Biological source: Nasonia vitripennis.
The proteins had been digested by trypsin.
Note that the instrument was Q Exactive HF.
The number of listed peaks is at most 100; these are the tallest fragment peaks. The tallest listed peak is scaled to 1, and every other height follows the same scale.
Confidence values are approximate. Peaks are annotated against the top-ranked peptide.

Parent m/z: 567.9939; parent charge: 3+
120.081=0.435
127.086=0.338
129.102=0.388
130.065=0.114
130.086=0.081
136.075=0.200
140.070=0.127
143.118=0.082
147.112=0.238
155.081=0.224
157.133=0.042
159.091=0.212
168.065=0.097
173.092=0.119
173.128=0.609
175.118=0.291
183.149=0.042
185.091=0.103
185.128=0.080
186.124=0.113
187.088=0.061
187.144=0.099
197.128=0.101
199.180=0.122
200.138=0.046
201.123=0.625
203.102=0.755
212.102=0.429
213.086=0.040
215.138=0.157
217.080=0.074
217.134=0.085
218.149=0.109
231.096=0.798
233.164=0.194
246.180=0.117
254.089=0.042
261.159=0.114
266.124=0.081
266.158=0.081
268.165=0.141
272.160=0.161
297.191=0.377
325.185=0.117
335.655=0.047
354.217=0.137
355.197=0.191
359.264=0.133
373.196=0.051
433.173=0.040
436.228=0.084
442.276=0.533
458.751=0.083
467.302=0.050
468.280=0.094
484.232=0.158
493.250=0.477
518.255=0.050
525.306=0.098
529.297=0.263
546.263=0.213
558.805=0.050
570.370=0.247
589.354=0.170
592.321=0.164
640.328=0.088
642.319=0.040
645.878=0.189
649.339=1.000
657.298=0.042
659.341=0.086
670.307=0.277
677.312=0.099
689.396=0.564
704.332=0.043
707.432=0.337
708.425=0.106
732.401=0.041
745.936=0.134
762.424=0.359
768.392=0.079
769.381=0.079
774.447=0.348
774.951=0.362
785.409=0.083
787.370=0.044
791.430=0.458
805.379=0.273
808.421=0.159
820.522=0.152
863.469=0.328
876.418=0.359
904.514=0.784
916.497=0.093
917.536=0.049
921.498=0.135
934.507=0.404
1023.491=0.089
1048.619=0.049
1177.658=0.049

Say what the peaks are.
  127.086 a2
  155.081 b2
  175.118 y1
  212.102 b3
  268.165 int. PGL
  297.191 a4
  325.185 b4
  354.217 y6(2+)
  355.197 int. PGLS
  442.276 y4
  467.302 y8(2+)
  468.280 int. PGLSL
  525.306 b6
  570.370 y5
  645.878 y11(2+)
  689.396 y12(2+)
  707.432 y6
  745.936 y13(2+)
  769.381 b8
  774.447 y14(2+)
  774.951 y14(2+) isotope
  820.522 y7
  1048.619 y9
  1177.658 y10

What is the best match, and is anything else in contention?
GPGLSLEDLLHKPVAR
Estimated probability: 99%

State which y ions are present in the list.
y1, y4, y5, y6, y7, y8, y9, y10, y11, y12, y13 and y14.

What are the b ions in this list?
b2, b3, b4, b6 and b8.